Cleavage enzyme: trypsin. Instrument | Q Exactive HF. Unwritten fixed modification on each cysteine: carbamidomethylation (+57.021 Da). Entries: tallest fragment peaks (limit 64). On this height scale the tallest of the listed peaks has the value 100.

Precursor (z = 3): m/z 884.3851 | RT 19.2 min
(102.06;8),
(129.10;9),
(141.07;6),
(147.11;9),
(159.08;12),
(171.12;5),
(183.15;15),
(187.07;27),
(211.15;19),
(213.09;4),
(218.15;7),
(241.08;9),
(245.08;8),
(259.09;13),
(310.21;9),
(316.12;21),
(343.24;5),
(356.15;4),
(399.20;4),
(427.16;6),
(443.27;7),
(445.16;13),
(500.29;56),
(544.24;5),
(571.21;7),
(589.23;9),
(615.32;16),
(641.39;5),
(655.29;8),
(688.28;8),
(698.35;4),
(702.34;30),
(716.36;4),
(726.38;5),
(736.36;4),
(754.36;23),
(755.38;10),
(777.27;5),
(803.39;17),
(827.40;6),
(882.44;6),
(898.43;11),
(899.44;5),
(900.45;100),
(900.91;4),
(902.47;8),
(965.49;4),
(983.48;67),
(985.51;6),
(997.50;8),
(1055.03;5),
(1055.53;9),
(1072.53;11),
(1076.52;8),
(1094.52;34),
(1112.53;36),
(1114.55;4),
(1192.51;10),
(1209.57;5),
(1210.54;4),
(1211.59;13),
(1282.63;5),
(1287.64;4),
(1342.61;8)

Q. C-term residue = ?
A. Lysine (K).

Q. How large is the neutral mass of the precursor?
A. The neutral mass is 2650.133 Da, from (m/z − 1.00728) × 3.

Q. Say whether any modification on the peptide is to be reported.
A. Yes, it has phosphorylation on T16.

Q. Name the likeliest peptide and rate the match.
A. GEEEPLVGSEDEAVET[Phospho]PTSDGPQAK - 0.99

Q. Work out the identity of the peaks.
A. y1 (147.11), y2 (218.15), y4 (443.27), y5 (500.29), y6 (615.32), y7 (702.34), y8 (803.39), y9 (900.45), b2 (187.07), b3 (316.12), b4 (445.16), b6 (655.29), b7 (754.36), b9 (898.43), y9-H2O (882.44), y10-H3PO4 (983.48), y11-H3PO4 (1112.53), y11-H2O (1192.51), y12-H3PO4 (1211.59), y13-H3PO4 (1282.63), b4-H2O (427.16), b7-H2O (736.36), a2 (159.08), internal PL-CO (183.15), internal PL (211.15), internal EE-H2O (241.08), internal ED (245.08), internal EE (259.09), internal PLV (310.21)